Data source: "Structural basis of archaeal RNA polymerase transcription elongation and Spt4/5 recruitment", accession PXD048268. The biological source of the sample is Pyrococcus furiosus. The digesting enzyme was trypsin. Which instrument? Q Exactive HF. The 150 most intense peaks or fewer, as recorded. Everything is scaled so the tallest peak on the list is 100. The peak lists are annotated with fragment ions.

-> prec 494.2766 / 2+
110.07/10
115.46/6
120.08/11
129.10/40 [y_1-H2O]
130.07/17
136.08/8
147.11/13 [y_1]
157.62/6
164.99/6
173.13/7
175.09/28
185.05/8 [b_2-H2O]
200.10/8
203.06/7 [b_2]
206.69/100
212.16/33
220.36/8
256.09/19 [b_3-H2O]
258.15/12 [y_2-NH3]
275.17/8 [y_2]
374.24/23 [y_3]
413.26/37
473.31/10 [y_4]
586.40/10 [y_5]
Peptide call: DSAQLVVQK, 99%
Modifications: none | Elemental formula: C42H74N12O15 | Calculated monoisotopic mass: 986.5397 Da | Backbone bonds with an ion: 6 of 8 | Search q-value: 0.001 | Order not fixed by the main ion series: D1-S2, A3-Q4